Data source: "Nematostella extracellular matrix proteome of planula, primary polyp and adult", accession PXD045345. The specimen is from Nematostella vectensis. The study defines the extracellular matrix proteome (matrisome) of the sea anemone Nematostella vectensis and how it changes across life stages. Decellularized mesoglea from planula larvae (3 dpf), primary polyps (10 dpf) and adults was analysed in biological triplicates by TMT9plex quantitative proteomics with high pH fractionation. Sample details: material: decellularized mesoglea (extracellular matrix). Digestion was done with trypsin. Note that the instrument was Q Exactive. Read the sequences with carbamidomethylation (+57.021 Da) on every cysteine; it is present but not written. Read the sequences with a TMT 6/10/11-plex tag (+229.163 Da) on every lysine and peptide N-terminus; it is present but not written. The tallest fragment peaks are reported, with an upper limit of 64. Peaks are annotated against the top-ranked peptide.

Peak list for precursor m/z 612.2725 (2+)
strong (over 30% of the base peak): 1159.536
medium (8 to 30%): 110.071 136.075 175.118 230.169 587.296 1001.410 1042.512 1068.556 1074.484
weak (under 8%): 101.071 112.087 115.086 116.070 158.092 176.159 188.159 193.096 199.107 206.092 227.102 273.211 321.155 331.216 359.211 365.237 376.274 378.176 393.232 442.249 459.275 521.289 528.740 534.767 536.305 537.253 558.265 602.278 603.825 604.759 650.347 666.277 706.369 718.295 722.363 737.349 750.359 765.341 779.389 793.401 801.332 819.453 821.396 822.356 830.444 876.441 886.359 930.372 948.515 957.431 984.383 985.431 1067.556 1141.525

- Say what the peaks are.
  Imm-R-NH3 at 112.087; Imm-Y at 136.075; y(1)-NH3 at 158.092; y(1) at 175.118; intact tag at 230.169; y(2)-NH3 at 321.155; a(1) at 331.216; b(1) at 359.211; y(3)-NH3 at 378.176; b(2)-CH4SO at 442.249; y(4) at 558.265; b(3)-CH4SO at 602.278; b(3) at 666.277; y(5) at 718.295; b(4)-CH4SO at 765.341; y(6)-CH4SO at 801.332; b(5) at 886.359; b(6)-CH4SO at 985.431

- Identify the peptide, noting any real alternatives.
  EM[+15.9949]CYGYR
Estimated probability: 0.99

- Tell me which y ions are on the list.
  y1, y4 and y5.

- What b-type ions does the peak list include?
  b1, b3 and b5.

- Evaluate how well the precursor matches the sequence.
  Calculated m/z: 612.2730; error: -0.8 ppm.

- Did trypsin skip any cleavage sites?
  Missed sites: 0.